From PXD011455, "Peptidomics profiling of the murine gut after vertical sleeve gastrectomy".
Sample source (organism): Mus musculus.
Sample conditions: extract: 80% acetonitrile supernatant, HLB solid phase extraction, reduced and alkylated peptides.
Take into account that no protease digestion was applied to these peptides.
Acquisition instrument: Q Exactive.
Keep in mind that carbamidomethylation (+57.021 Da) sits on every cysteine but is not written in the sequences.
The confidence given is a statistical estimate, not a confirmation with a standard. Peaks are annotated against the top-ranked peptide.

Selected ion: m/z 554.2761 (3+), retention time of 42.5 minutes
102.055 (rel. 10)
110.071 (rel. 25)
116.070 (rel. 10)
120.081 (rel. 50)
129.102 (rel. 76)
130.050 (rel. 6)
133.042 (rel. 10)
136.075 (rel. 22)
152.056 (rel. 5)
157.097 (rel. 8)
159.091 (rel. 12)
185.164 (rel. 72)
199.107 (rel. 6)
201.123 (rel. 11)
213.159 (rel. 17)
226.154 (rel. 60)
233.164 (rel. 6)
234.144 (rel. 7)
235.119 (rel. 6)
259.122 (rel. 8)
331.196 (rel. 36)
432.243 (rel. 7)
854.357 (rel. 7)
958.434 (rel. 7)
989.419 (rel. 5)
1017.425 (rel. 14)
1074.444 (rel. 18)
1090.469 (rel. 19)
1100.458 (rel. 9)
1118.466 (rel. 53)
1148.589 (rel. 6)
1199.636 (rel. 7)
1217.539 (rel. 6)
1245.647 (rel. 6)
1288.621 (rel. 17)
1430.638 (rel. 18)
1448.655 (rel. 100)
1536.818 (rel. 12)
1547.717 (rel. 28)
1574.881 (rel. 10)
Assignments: 234.144 (y2); 331.196 (y3); 432.243 (y4); 1288.621 (y11); 1448.655 (y12); 1547.717 (y13); 213.159 (b2); 157.097 (y3-18^2+); 1430.638 (y12-18); 185.164 (a2); 199.107 (int TP); 226.154 (int PK); 102.055 (immonium E); 120.081 (immonium F); 133.042 (immonium C(cam)); 136.075 (immonium Y)
First choice: LVCGERGFFYTPKS, 0.90
PTMs: only the fixed ones; Theoretical neutral mass: 1659.8079 Da; Share of listed intensity explained: 57%; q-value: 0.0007; Residues the ladder does not order: G4-Y10, K13-S14